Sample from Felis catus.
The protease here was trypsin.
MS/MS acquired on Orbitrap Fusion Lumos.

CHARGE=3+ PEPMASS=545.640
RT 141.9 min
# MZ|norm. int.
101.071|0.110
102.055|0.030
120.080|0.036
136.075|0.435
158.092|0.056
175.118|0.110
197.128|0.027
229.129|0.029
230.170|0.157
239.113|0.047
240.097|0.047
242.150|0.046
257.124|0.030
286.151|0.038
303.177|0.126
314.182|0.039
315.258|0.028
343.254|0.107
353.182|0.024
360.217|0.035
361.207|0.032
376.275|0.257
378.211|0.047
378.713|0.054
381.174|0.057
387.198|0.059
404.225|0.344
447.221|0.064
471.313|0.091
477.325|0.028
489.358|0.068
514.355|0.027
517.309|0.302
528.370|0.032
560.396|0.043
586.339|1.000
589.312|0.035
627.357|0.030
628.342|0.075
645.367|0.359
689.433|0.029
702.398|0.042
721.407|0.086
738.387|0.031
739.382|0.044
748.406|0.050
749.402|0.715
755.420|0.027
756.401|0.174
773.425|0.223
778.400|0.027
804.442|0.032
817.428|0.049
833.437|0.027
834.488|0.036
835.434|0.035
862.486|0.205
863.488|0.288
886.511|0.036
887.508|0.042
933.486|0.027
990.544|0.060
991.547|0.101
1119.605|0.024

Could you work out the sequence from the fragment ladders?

The 3+ precursor ion, m/z 545.640, has neutral mass 1633.898 Da.

The y ladder begins at 19.018 (water plus a proton) and is read from the C-terminus:
y1 175.118: +156.100 = R
y? 303.177: +128.059 = a mass that would fit Q, or A + G
y? 404.225: +101.048 = T
y? 517.309: +113.084 = L/I
y? 645.367: +128.058 = Q
y? 773.425: +128.058 = Q
y? 886.511: +113.086 = L/I
What is left from the last y ion to MH+: 748.39 = an open gap

With a proton (1.007) as the starting point, the b ladder from the N-terminus reads:
b1 343.254: +342.247 = L/I with the terminal +229.16
b2 471.313: +128.059 = Q
b3 586.339: +115.026 = D
b4 749.402: +163.063 = Y
b5 862.486: +113.084 = L/I
b6 990.544: +128.058 = Q

Result: [TMT6plex]-LQDYLQQLT[128.059 Da]R, incomplete where a mass is shown. L stands for leucine or isoleucine, which have the same mass.

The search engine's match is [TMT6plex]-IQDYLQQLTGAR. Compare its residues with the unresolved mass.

128.059 = GA (calculated 128.059)
The peptide's calculated mass is 1633.899 Da.

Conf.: 99%
Marked peaks: 175.118 y1, 303.177 y3, 404.225 y4, 517.309 y5, 645.367 y6, 773.425 y7, 886.511 y8, 343.254 b1, 471.313 b2, 586.339 b3, 749.402 b4, 862.486 b5, 990.544 b6, 158.092 y1-NH3, 229.129 y2-NH3, 286.151 y3-NH3, 387.198 y4-NH3, 627.357 y6-H2O, 628.342 y6-NH3, 314.182 y6-H2O 2+, 755.420 y7-H2O, 756.401 y7-NH3, 378.211 y7-H2O 2+, 315.258 a1, 721.407 a4, 834.488 a5, 242.150 LQ internal, 257.124 QQ internal, 101.071 imm. Q, 136.075 imm. Y, 230.170 tag ion